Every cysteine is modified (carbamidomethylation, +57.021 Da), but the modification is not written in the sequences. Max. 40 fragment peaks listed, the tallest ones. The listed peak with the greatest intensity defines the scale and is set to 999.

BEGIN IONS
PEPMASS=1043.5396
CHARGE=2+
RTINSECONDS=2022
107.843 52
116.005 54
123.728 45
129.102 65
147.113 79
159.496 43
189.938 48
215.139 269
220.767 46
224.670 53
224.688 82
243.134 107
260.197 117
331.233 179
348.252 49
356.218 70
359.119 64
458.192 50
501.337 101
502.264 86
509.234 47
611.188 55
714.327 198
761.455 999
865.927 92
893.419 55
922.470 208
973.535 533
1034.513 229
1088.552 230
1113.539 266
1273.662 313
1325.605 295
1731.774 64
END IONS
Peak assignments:
| m/z | ion |
|---|---|
| 147.113 | y1 +K |
| 260.197 | y2 +I |
| 331.233 | y3 +A |
| 501.337 | y5 +GL |
| 761.455 | y7 +PY |
| 973.535 | y9 +PD |
| 1088.552 | y10 +D |
| 1273.662 | y12 +GK |
| 865.927 | y16(2+) |
| 922.470 | y17(2+) +I |
| 243.134 | b2 +EI |
| 356.218 | b3 +I |
| 714.327 | b6 +NDE |
| 1113.539 | b10 |
| 1325.605 | b12 +PD |
| 129.102 | y1-H2O |
| 215.139 | a2 |
| 1034.513 | parent-H2O(2+) |
| 359.119 | NDE internal |
| 502.264 | PYGLA internal |
Candidate: EIINDEVGKDPDPYGLAIK
How sure: secure
Modified residues: none
Calculated monoisotopic mass: 2085.0630 Da
Precursor mass error: +0.8 ppm
Matched intensity: 86%
Bond coverage: 11 of 18
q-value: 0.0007
Taxon: Periplaneta americana
Residues whose order the peaks leave open: E1-I2, N4-E6, G8-K9, P11-D12, P13-Y14, G15-L16

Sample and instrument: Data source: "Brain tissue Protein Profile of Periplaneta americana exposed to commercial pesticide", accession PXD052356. Sample origin: Periplaneta americana. Sample details: material: brain tissue; treatment: commercial pesticide (Laxman Rekha). Digestion enzyme: trypsin. The instrument was Q Exactive, and the fragmentation method was HCD.